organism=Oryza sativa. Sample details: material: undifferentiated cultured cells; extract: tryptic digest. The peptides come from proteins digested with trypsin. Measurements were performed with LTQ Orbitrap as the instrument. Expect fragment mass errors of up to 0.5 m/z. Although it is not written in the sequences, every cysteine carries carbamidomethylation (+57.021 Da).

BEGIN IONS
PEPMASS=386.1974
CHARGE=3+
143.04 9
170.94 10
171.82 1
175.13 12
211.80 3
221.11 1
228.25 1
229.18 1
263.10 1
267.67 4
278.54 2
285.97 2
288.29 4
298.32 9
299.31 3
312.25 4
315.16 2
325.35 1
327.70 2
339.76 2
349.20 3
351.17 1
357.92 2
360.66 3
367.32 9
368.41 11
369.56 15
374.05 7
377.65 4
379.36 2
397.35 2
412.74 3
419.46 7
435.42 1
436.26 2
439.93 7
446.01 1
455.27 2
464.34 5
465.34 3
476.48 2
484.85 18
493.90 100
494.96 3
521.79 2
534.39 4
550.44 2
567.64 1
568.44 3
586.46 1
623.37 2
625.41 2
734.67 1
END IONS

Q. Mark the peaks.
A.
175.13 → y1
288.29 → y2
419.46 → y3
534.39 → y4
493.90 → y8 2+
367.32 → y9 3+
170.94 → b2
623.37 → b6
312.25 → b6 2+
369.56 → b7 2+
484.85 → y8-H2O 2+
143.04 → a2

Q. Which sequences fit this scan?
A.
1. GLDHLSDMLR (0.99)

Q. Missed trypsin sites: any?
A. No site was missed.

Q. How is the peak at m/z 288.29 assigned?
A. The identity of the m/z 288.29 peak is y2: the last 2 residues (LR), charge 1+.

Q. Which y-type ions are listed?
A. y1, y2, y3, y4, y8 and y9.